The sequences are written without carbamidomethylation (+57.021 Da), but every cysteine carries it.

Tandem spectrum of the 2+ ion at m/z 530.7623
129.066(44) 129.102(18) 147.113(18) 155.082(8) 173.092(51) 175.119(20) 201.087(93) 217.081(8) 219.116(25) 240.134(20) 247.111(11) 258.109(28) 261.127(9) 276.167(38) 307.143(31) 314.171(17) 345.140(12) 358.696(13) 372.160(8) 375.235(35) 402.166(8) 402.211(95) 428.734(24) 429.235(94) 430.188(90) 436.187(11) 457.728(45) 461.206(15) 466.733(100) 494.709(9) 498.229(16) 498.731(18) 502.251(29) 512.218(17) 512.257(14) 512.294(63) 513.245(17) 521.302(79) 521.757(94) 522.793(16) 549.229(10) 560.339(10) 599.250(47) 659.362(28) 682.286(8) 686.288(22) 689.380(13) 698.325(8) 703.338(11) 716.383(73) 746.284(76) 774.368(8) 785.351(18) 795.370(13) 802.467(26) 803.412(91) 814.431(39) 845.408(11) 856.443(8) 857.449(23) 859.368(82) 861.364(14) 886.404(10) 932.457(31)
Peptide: GAESGFHVTR
Probability: 0.99
Chemical formula: C45H69N15O15 | Mass error: +0.3 ppm | Intensity explained: 52% | Neutral mass: 1059.510 Da | Stretches of unproven order: none
Peak labels: y8²⁺ = 466.73, y7²⁺ = 402.21, precursor-H2O²⁺ = 521.76, internal-AE = 201.09, y7 = 803.41, y6 = 716.38, y4 = 512.29, internal-AE-CO = 173.09, y8-H2O²⁺ = 457.73, b2 = 129.07, y2 = 276.17, y3 = 375.24, y8 = 932.46, y9²⁺ = 502.25, y5 = 659.36, b3 = 258.11, b7 = 686.29, y1 = 175.12, b8 = 785.35, y6²⁺ = 358.70, b4 = 345.14, b6 = 549.23, b9 = 886.40, b5 = 402.17, internal-ES = 217.08

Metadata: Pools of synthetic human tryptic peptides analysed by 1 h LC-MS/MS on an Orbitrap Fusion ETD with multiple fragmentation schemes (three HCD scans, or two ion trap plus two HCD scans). Experimental condition: run type: standard. Fragmentation by HCD. The peptides are synthetic standards.